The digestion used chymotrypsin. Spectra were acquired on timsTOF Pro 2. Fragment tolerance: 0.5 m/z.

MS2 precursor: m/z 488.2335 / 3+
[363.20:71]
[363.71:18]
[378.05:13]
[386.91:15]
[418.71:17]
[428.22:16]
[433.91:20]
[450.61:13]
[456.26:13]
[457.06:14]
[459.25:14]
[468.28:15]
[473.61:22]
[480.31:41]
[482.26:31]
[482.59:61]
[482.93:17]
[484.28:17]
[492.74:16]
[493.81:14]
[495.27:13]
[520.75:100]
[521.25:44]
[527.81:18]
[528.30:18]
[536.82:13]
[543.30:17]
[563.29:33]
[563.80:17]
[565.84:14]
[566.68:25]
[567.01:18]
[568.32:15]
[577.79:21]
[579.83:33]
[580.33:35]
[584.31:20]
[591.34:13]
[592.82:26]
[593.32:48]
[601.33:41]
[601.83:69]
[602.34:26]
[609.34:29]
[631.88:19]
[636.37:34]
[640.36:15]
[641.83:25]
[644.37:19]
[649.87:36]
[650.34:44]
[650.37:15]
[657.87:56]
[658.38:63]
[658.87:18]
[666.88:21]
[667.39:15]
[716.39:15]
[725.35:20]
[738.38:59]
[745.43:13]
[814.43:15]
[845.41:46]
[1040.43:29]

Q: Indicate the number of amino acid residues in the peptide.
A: 12 residues in total.

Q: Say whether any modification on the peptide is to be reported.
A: No, nothing to report.

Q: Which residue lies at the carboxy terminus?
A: Tyrosine (Y)

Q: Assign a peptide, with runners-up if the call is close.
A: SHRNTEEEGLKY (secure, 99%)

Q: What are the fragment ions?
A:
363.20: b6^2
480.31: y4
482.59: prec-H2O^3
495.27: b4
520.75: b9^2
568.32: b10-H2O^2 or a5
591.34: y5-H2O
609.34: y5
725.35: b6
738.38: y6
1040.43: b9

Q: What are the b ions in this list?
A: b4, b6 and b9.